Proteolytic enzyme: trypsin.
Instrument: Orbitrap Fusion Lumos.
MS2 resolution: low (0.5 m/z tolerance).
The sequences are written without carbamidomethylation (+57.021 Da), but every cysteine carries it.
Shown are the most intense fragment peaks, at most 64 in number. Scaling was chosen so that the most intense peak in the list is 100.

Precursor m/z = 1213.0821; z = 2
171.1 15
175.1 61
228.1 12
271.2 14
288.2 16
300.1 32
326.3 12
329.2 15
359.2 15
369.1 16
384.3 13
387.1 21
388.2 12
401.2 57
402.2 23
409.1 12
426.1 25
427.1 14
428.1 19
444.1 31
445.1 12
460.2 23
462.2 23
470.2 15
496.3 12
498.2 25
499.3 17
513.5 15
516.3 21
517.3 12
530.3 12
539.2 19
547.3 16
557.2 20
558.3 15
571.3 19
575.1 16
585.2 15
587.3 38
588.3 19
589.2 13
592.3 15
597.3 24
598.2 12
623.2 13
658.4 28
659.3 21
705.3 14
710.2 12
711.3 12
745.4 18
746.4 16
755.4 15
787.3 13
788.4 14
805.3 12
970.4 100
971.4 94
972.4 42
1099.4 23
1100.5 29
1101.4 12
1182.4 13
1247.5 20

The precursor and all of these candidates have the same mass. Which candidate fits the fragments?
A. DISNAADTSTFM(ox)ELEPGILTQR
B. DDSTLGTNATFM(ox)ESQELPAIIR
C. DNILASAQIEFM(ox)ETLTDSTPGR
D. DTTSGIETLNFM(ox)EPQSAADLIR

It's D: DTTSGIETLNFM(ox)EPQSAADLIR. Compare the matched b and y ions: 4 for A, 4 for B, 3 for C and 12 for D.

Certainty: very strong, 99%
Peaks accounted for: y1 (175.1); y2 (288.2); y3 (401.2); y4 (516.3); y5 (587.3); y6 (658.4); y7 (745.4); y9 (970.4); y10 (1099.4); b5 (462.2); b6 (575.1); b8 (805.3); b3-H2O (300.1); b4-H2O (387.1); b5-H2O (444.1); b6-H2O (557.2); b8-H2O (787.3); a6 (547.3); b5-H2O 13C (445.1); y5 13C (588.3)